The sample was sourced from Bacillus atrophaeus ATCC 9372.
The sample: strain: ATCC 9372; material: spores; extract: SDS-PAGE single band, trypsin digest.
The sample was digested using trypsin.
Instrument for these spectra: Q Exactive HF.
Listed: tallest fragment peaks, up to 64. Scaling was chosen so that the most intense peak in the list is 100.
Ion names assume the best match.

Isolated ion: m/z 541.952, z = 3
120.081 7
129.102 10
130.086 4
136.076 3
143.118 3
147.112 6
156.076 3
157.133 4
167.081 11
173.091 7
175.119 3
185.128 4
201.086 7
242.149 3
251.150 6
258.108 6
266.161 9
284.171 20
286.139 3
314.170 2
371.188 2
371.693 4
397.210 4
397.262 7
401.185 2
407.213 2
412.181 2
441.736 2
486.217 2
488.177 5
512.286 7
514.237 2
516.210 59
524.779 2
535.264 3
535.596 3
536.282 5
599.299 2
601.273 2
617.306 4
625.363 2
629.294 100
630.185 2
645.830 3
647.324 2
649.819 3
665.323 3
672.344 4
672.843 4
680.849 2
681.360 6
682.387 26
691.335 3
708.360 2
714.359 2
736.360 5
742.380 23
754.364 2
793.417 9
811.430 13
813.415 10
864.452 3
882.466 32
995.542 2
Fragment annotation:
ion	m/z
y1 +K	147.112
y2 +H	284.171
y4 +DI	512.286
y5 +L	625.363
y6 +G	682.387
y7 +E	811.430
y8 +A	882.466
y8++	441.736
y9 +I	995.542
b4	401.185
b5 +D	516.210
b6 +I	629.294
b7 +I	742.380
b8 +A	813.415
y1-H2O	129.102
y1-NH3	130.086
y2-H2O	266.161
y7-H2O	793.417
y7-H2O++	397.210
y8-H2O	864.452
b2-CH4SO	167.081
internal IA-CO	157.133
internal AE-CO	173.091
internal IA	185.128
internal AE	201.086
internal IH	251.150
internal AEG	258.108
internal VAD	286.139
internal IAE	314.170
Top hit: M[Oxidation]T[Dehydrated]VADIIAEGLDIHK
How sure: 0.55
Next best: M[Oxidation]TVAD[Dehydrated]IIAEGLDIHK (0.30); another sequence or form (0.15)
The site of the modification is ambiguous.
Taxon: Bacillus atrophaeus